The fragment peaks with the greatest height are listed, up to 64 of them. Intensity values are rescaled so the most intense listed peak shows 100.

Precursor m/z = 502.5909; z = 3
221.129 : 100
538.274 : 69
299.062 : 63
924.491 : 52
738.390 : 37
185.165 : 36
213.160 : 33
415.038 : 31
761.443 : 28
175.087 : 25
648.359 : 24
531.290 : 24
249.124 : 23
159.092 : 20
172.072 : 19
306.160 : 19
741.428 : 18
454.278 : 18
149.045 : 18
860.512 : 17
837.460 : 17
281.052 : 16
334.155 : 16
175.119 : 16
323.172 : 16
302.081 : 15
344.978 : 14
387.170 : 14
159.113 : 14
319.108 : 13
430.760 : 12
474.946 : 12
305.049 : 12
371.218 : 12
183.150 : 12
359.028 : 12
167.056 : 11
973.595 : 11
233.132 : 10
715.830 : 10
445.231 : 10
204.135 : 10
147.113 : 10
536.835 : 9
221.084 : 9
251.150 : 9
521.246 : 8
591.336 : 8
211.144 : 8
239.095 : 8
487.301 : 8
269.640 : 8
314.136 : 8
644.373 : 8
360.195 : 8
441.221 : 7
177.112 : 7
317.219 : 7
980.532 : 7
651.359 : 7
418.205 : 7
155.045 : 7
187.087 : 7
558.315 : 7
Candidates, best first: {"TFFWSVSIPHER": "99%"}
Calculated monoisotopic mass: 1504.7463 Da | Precursor error: +3.0 ppm | Bonds covered: 8 of 11 | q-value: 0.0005 | Protein's organism: Mus musculus | Specificity: one end was not made by the enzyme
Marked peaks:
221.129 : 100 a2
538.274 : 69 y4
299.062 : 63 none
924.491 : 52 y8
738.390 : 37 y6
185.165 : 36 none
213.160 : 33 none
415.038 : 31 none
761.443 : 28 none
175.087 : 25 none
648.359 : 24 none
531.290 : 24 none
249.124 : 23 b2
159.092 : 20 Imm-W
172.072 : 19 none
306.160 : 19 none
741.428 : 18 none
454.278 : 18 none
149.045 : 18 none
860.512 : 17 none
837.460 : 17 y7
281.052 : 16 none
334.155 : 16 none
175.119 : 16 y1
323.172 : 16 none
302.081 : 15 none
344.978 : 14 none
387.170 : 14 none
159.113 : 14 none
319.108 : 13 none
430.760 : 12 none
474.946 : 12 none
305.049 : 12 none
371.218 : 12 none
183.150 : 12 none
359.028 : 12 none
167.056 : 11 none
973.595 : 11 none
233.132 : 10 none
715.830 : 10 none
445.231 : 10 none
204.135 : 10 none
147.113 : 10 none
536.835 : 9 none
221.084 : 9 none
251.150 : 9 none
521.246 : 8 y4-NH3
591.336 : 8 none
211.144 : 8 none
239.095 : 8 none
487.301 : 8 none
269.640 : 8 y4 2+
314.136 : 8 none
644.373 : 8 none
360.195 : 8 none
441.221 : 7 y3
177.112 : 7 none
317.219 : 7 none
980.532 : 7 none
651.359 : 7 y5
418.205 : 7 none
155.045 : 7 none
187.087 : 7 none
558.315 : 7 none

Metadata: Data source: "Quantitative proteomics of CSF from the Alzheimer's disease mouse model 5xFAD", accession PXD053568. The material is from Mus musculus. Protease for the digest: trypsin. Instrument: Q Exactive HF; fragmentation: HCD.